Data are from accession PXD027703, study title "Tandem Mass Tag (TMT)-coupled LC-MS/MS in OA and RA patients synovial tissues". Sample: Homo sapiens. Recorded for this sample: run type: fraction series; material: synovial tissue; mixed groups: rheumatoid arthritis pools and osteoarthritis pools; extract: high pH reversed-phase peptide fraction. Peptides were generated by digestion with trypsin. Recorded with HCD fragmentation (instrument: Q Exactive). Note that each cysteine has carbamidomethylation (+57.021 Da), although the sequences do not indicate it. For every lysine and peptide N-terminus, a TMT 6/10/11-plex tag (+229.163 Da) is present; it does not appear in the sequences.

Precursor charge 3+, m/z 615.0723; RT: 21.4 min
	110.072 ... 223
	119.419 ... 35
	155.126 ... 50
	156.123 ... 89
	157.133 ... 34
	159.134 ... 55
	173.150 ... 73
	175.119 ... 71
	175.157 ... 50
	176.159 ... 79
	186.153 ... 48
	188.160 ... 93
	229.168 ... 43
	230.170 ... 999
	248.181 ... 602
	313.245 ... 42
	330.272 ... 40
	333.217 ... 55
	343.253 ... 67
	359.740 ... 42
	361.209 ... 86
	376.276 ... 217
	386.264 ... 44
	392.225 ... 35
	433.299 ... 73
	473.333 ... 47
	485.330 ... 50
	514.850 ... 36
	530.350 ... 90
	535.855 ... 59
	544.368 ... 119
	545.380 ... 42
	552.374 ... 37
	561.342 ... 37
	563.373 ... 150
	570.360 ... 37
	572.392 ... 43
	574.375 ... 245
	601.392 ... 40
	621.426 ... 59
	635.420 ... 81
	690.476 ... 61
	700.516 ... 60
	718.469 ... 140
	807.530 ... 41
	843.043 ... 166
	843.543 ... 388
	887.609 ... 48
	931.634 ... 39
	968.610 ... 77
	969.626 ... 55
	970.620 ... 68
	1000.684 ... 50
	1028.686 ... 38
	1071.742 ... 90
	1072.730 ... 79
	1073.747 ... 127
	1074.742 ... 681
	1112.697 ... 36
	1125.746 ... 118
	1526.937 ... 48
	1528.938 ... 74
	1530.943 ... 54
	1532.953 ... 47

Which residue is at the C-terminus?
Lysine (K).

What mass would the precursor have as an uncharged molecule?
Evaluating 3 × (m/z − 1.00728) gives 1842.195 Da.

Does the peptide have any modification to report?
No, there is none to report.

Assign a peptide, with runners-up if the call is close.
- MKPPKPTK [confident]

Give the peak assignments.
230.170 is cleaved tag, 574.375 is y3, 376.276 is y1, 563.373 is y6++, 718.469 is b2, 1125.746 is y6, 361.209 is b1, 635.420 is b5++, 690.476 is a2, 333.217 is a1, 359.740 is b2++, 931.634 is y4, 1028.686 is y5, 514.850 is y5++